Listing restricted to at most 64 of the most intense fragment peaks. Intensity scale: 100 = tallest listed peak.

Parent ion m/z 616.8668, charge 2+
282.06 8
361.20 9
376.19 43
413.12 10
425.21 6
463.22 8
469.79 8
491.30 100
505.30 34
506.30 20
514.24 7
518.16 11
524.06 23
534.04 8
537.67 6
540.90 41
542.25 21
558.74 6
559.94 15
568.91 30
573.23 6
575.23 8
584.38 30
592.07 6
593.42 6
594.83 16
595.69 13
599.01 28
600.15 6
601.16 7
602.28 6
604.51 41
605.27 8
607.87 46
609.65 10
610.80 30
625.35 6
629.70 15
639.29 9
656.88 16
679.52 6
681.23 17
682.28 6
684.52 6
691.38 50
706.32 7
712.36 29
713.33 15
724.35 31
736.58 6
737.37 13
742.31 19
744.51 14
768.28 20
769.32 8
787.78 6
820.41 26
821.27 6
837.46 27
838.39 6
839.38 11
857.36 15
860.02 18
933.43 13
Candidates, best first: {"VSILESLDK[TMT6plex]": 0.99}
Elemental formula: C52[13C]4H98N11[15N]O18 | Mass error: -2.9 ppm | Matched intensity: 41% | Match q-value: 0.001 | Source protein: cAMP-dependent protein kinase type I-alpha regulatory subunit (PRKAR1A, P10644) | Position in protein: 253-261 | Taxon: Homo sapiens | Neutral mass: 1231.719 Da | Residues whose order the peaks leave open: V1-I3
Fragment matches:
b3-H2O	282.06
y1	376.19
b4	413.12
y2	491.30
a5	514.24
b5	542.25
y3	604.51
precursor-H2O²⁺	607.87
y4	691.38
b7-H2O	724.35
b7	742.31
y5	820.41
y5 iso1	821.27
b8-H2O	839.38
b8	857.36
y6	933.43

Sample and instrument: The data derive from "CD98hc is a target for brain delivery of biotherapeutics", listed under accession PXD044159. The sample originates from Homo sapiens. The digesting enzyme was trypsin. Acquisition details: instrument Orbitrap Fusion, fragmentation CID. The fragment scans are low resolution (about ±0.5 m/z).